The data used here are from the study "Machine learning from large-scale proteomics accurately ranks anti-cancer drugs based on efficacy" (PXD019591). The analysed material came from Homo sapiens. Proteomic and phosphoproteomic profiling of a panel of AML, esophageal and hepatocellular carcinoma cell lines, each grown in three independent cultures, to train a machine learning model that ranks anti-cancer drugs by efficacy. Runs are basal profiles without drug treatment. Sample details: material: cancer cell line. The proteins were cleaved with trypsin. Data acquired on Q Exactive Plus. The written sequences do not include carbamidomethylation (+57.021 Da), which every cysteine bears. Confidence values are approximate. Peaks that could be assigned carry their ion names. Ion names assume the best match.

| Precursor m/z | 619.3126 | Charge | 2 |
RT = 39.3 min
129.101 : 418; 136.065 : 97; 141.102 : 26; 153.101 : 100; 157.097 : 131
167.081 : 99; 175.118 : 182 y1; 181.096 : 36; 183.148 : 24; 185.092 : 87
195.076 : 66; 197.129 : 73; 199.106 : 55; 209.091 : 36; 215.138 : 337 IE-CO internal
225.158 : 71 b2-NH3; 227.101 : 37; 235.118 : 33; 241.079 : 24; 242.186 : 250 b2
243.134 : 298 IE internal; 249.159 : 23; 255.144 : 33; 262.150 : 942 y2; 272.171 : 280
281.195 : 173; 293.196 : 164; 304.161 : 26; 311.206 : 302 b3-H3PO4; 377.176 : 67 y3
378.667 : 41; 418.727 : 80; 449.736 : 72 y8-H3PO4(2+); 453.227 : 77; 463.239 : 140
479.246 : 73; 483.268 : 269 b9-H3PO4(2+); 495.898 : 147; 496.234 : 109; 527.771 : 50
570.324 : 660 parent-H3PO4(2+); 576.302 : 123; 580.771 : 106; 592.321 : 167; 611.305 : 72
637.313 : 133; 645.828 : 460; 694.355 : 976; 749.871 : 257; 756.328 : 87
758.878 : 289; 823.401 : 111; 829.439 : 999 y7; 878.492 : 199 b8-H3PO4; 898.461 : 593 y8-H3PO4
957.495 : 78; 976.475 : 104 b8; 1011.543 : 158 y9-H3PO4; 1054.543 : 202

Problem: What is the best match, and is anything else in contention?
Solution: KLS(ph)PIIEDSR (99%)

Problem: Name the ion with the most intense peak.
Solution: m/z 829.439, ion y7, the last 7 residues (PIIEDSR), charge 1+.

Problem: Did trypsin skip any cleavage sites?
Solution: 1: after K1.